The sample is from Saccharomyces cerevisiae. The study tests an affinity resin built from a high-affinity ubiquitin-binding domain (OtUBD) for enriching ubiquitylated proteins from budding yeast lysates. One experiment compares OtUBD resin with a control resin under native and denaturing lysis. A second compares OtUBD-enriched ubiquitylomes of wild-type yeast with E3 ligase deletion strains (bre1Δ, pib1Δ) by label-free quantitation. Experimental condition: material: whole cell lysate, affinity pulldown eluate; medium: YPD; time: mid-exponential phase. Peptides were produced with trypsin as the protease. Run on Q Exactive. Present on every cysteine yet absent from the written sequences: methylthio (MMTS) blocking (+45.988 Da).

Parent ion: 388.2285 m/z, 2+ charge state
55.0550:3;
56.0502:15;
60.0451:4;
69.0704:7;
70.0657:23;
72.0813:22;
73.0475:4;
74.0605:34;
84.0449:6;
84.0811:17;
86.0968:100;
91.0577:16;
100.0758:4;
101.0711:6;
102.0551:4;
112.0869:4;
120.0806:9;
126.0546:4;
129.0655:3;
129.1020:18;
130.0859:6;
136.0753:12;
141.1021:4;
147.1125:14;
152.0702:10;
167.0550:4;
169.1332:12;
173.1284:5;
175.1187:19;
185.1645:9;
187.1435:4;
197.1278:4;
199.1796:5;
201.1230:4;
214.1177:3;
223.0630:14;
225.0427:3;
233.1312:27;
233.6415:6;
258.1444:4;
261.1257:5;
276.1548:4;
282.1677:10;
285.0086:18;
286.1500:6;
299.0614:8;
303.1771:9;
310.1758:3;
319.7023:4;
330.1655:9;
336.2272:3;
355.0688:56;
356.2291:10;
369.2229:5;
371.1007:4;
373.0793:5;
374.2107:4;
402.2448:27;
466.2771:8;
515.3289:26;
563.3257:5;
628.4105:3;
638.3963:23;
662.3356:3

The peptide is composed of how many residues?
7 amino acid residues.

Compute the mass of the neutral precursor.
First m/z − 1.00728, then × 2: 774.442 Da.

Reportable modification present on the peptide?
Yes, the peptide carries oxidation on M1.

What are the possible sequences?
{"M[+15.9949]IVVAAR": "85%"}

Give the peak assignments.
[(175.12, "y1"), (515.33, "y5"), (628.41, "y6"), (261.13, "b2"), (197.13, "b2-CH4SO"), (233.13, "a2"), (356.23, "p-CH4SO^2+"), (72.08, "V immonium"), (86.10, "L/I immonium"), (112.09, "R-NH3 immonium")]